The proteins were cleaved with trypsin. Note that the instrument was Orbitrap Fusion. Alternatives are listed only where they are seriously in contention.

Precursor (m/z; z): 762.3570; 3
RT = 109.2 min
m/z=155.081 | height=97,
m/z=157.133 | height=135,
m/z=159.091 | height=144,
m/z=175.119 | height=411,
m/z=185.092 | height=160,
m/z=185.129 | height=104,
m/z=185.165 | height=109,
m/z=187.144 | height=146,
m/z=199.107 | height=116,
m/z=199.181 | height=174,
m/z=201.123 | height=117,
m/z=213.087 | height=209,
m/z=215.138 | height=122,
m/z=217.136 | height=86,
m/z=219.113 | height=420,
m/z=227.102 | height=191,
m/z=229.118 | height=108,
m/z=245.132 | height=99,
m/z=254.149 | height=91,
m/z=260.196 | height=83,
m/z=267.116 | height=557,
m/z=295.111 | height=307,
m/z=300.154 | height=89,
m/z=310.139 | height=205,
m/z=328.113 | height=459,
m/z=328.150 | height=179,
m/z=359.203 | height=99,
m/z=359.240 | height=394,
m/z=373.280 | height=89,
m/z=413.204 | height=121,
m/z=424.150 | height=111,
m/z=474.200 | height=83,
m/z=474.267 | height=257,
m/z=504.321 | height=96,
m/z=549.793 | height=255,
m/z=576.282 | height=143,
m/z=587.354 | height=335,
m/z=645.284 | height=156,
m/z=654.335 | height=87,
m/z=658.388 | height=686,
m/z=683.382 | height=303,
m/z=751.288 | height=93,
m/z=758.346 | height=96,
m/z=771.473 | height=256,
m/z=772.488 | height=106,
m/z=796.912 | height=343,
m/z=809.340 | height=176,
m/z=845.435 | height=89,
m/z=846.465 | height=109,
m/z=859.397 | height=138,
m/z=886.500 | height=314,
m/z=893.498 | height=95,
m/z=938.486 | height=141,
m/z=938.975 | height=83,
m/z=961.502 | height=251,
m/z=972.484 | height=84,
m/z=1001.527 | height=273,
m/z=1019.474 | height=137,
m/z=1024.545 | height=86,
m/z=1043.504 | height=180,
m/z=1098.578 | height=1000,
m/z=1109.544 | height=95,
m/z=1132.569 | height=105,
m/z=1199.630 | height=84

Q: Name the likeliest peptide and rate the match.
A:
* YMEPETYATTPDDIALDAIR: almost certain, 99%

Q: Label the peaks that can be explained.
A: y1 at 175.119, y3 at 359.240, y4 at 474.267, y5 at 587.354, y6 at 658.388, y7 at 771.473, y8 at 886.500, y9 at 1001.527, y10 at 1098.578, y10++ at 549.793, y11 at 1199.630, b2 at 295.111, b3 at 424.150, a2 at 267.116, int(IA-CO) at 157.133, int(PD-CO) at 185.092, int(IA) at 185.129, int(TP) at 199.107, int(DI-CO) at 201.123, int(PD) at 213.087, int(EP) at 227.102, int(DI) at 229.118, int(TTP) at 300.154, int(PET-H2O) at 310.139, int(PDD) at 328.113, int(PET) at 328.150

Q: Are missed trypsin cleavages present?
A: Missed sites: 0.

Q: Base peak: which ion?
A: Assignment for m/z 1098.578: y10, i.e. the last 10 residues (PDDIALDAIR), charge 1+.

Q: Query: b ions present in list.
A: b2 and b3.